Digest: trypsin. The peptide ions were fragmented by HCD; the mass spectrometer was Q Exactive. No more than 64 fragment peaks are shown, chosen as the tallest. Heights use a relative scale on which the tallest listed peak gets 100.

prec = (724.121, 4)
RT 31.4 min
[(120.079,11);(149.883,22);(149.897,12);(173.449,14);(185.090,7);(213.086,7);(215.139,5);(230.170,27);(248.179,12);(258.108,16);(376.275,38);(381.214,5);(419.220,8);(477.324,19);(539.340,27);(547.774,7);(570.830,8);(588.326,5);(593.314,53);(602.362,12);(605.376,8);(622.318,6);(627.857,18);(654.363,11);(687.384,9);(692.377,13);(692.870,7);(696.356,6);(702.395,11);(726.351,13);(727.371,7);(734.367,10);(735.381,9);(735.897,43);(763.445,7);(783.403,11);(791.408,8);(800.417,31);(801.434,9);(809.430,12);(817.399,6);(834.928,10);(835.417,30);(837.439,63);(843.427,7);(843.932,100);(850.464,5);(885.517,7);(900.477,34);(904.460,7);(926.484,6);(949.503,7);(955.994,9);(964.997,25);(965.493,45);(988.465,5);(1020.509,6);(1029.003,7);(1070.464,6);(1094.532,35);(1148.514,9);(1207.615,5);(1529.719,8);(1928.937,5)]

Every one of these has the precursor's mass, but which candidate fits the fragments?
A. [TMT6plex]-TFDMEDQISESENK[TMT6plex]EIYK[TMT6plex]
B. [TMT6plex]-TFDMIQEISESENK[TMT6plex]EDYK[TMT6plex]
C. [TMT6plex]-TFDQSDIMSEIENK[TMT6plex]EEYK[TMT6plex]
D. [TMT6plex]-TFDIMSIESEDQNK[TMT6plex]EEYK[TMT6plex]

B

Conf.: very high, 99%
Assigned peaks: 376.275 y1 +K[TMT6plex]; 539.340 y2 +Y; 654.363 y3 +D; 783.403 y4 +E; 570.830 y5^2 +K[TMT6plex]; 627.857 y6^2 +N; 692.377 y7^2 +E; 735.897 y8^2 +S; 800.417 y9^2 +E; 843.932 y10^2 +S; 900.477 y11^2 +I; 964.997 y12^2 +E; 593.314 b3 +[TMT6plex]-TFD; 837.439 b5 +MI; 965.493 b6 +Q; 1094.532 b7 +E; 1207.615 b8 +I; 727.371 y8-NH3^2; 791.408 y9-H2O^2; 834.928 y10-H2O^2; 835.417 y10-NH3^2; 955.994 y12-H2O^2; 1020.509 y13-NH3^2; 258.108 internal-QE; 120.079 imm(F); 230.170 cleaved tag